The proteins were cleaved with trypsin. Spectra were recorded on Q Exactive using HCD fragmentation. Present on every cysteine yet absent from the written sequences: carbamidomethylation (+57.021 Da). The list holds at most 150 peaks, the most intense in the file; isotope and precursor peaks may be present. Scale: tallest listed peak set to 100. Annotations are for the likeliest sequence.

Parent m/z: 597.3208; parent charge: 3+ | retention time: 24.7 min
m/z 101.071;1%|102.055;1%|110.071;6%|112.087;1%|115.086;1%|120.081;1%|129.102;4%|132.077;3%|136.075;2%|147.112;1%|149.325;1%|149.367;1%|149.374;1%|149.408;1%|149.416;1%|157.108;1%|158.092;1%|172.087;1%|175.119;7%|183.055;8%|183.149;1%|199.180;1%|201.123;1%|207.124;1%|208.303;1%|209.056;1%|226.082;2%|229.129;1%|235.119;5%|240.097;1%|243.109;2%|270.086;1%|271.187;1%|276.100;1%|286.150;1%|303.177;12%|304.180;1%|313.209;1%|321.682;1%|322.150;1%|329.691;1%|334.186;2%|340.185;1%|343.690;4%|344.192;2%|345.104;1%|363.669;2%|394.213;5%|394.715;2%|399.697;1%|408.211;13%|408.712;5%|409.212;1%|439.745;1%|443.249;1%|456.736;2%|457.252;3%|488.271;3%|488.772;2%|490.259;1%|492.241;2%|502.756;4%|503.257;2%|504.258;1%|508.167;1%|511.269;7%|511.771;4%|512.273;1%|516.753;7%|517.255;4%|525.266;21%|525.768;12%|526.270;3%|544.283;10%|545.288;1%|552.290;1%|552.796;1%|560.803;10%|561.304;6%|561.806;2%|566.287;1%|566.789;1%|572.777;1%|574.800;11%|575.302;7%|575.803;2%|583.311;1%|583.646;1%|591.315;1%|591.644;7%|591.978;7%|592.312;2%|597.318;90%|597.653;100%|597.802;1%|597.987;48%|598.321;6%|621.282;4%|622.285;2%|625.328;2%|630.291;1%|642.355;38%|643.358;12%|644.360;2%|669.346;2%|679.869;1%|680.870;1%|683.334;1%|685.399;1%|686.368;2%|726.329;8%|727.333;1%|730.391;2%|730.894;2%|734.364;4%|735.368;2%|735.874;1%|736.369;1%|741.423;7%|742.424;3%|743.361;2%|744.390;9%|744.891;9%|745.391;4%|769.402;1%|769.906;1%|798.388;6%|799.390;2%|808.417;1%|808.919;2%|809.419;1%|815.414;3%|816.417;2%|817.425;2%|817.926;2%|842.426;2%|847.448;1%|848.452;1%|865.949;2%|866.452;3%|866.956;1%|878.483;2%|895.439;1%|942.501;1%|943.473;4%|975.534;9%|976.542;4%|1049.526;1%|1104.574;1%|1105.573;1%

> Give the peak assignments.
imm(Q) (101.07); imm(E) (102.06); imm(H) (110.07); imm(R-NH3) (112.09); imm(F) (120.08); b2 2+ (157.11); y1-NH3 (158.09); y1 (175.12); int PH-CO (207.12); int PH (235.12); y2-NH3 (286.15); y2 (303.18); y2 M+1 (304.18); b2 (313.21); y5 2+ (321.68); int PHV (334.19); int PLE (340.19); b5 2+ (343.69); b5 2+ M+1 (344.19); b6-NH3 2+ (399.70); b6 2+ (408.21); b6 2+ M+1 (408.71); b6 2+ M+2 (409.21); y7 2+ (439.75); b3-NH3 (443.25); b7 2+ (456.74); y8 2+ (488.27); y8 2+ M+1 (488.77); b8-NH3 2+ (516.75); b8-NH3 2+ M+1 (517.26); b8 2+ (525.27); b8 2+ M+1 (525.77); b8 2+ M+2 (526.27); y9-NH3 2+ (544.28); y13 3+ (545.29); b9-NH3 2+ (566.29); b9-NH3 2+ M+1 (566.79); b9 2+ (574.80); b9 2+ M+1 (575.30); b9 2+ M+2 (575.80); precursor-H2O 3+ (591.32); precursor-NH3 3+ (591.64); precursor-NH3 3+ M+1 (591.98); precursor-NH3 3+ M+2 (592.31); precursor 3+ (597.32); precursor 3+ M+1 (597.65); precursor 3+ M+2 (597.99); precursor 3+ M+3 (598.32); y5-NH3 (625.33); y5 (642.36); y5 M+1 (643.36); y5 M+2 (644.36); b5-NH3 (669.35); b11 2+ (679.87); b5 (686.37); y6 (741.42); y6 M+1 (742.42); b12 2+ (744.39); b12 2+ M+1 (744.89); b12 2+ M+2 (745.39); b6-NH3 (798.39); b6-NH3 M+1 (799.39); b13 2+ (808.42); b13 2+ M+1 (808.92); b13 2+ M+2 (809.42); b6 (815.41); b6 M+1 (816.42); y13 2+ (817.43); y13 2+ M+1 (817.93); y7 (878.48); b7-NH3 (895.44); y8 (975.53); y8 M+1 (976.54); b8 (1049.53); y9 (1104.57); y9 M+1 (1105.57)

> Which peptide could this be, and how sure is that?
  RRFPEEPHVPLEQR (0.99)